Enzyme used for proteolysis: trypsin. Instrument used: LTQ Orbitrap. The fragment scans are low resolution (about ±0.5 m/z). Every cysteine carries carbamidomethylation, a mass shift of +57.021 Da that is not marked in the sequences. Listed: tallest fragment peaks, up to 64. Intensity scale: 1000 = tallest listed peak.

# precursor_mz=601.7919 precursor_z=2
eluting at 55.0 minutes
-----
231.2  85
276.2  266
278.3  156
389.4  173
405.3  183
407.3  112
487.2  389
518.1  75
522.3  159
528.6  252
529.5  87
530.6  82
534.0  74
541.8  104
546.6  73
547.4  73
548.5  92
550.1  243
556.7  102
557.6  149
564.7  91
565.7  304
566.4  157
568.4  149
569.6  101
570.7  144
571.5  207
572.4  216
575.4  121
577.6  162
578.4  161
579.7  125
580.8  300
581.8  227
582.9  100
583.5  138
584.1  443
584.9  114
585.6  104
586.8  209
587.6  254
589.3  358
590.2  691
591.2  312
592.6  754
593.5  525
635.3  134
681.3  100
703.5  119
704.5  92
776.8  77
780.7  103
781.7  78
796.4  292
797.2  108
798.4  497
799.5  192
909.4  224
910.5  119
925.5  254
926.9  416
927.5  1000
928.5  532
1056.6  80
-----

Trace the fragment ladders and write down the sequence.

The neutral mass of the precursor (m/z 601.7919, 2+) is 1201.569 Da.

y ladder as read from the C-terminus, with water plus a proton (19.018) as the base:
y2 278.3: +259.3 = possibly C(+57.02) + V, or K/Q + M (order not shown)
y3 407.3: +129.0 = E
y4 522.3: +115.0 = D
y5 635.3: +113.0 = L/I
y6 798.4: +163.1 = Y
y7 927.5: +129.1 = E
The whole peptide (MH+) lies 275.1 above the last y ion, matching possibly C(+57.02) + D, or F + K/Q, or K/Q + M(+15.99) (order not shown)

In the b series, reading runs from the N-terminus and begins at a proton (1.007):
b2 276.2: +275.2 = possibly C(+57.02) + D, or F + K/Q, or K/Q + M(+15.99) (order not shown)
b3 405.3: +129.1 = E
b4 568.4: +163.1 = Y
b5 681.3: +112.9 = L/I
b6 796.4: +115.1 = D
b7 925.5: +129.1 = E
b8 1056.6: +131.1 = M
How far from the last b ion to MH+ minus water? 128.0 = K/Q

What the steps support is [275.2]EYLDEM(K/Q); they leave the rest open. L stands for leucine or isoleucine, which have the same mass.

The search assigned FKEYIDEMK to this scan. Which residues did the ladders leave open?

FK weighs 275.163, for the gap of 275.2.
Whole peptide: calculated 1201.569 Da, measured 1201.569.

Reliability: confident, 99%
Fragment annotation: y7 at 927.5, precursor-H2O^2 at 592.6, y7 13C at 928.5, y6 at 798.4, b6 at 796.4, b2 at 276.2, b7 at 925.5, y6 13C at 799.5, b3 at 405.3, y4 at 522.3, y2 at 278.3, b4 at 568.4, y5 at 635.3, y3 at 407.3, b6 13C at 797.2, b5 at 681.3, b8 at 1056.6